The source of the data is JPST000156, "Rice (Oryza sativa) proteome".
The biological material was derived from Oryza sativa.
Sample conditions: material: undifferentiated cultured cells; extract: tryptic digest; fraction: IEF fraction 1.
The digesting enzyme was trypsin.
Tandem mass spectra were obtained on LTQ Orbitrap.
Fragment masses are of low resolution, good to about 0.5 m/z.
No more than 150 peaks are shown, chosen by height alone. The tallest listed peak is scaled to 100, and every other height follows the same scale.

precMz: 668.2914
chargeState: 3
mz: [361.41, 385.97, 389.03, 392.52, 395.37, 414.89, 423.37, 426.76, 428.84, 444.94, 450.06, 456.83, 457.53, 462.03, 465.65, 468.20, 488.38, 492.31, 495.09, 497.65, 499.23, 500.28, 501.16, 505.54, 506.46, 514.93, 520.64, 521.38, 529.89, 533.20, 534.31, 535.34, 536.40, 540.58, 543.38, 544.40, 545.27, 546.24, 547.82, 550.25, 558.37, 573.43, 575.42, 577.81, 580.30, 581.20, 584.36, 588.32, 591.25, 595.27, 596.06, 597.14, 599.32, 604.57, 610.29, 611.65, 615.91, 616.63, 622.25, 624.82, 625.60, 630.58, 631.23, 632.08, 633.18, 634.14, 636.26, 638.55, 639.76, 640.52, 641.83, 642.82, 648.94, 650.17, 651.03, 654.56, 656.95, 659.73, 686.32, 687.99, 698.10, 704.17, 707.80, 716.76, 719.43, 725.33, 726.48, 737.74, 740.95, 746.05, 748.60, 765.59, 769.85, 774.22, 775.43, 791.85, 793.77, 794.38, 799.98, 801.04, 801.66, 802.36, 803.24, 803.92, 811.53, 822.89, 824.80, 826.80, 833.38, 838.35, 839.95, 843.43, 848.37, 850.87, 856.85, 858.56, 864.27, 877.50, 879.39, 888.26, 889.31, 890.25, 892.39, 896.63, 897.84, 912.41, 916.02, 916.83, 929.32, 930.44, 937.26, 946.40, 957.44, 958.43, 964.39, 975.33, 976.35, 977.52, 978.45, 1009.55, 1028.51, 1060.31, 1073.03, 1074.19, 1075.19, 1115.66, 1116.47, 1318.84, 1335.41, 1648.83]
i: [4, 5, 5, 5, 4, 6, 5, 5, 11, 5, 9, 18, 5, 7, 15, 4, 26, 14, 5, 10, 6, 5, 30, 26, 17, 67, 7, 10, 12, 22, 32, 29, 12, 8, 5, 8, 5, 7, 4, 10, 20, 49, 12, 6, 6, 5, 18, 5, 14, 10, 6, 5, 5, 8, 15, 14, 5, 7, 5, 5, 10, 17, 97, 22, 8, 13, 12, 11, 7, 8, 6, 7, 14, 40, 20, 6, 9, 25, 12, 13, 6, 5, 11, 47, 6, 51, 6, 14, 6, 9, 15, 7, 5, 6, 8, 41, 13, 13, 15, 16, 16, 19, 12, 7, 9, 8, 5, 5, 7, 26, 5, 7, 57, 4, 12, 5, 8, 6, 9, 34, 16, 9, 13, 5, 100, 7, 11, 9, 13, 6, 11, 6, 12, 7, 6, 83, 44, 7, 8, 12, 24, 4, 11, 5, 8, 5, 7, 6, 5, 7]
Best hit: GDDEIRNEVSYDDGFSGK [confident, 99%]
Modified residues: none; Elemental formula: C83H123N23O35; Error: -1.4 ppm; Bond coverage: 12 of 17; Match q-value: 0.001; Neutral mass: 2001.852 Da; Order taken from the database: G1-D2, N7-E8, G14-F15, S16-K18
Peak assignments: 488.38 = y9^2; 495.09 = y5; 514.93 = b9^2; 558.37 = b10^2; 610.29 = y6; 659.73 = y12^2; 686.32 = b6; 725.33 = y7; 726.48 = y7 M+1; 737.74 = y13^2; 793.77 = y14^2; 856.85 = b15^2; 858.56 = y15^2; 888.26 = y8; 889.31 = y8 M+1; 916.02 = y16^2; 929.32 = b8; 930.44 = b8 M+1; 975.33 = y9; 976.35 = y9 M+1; 1028.51 = b9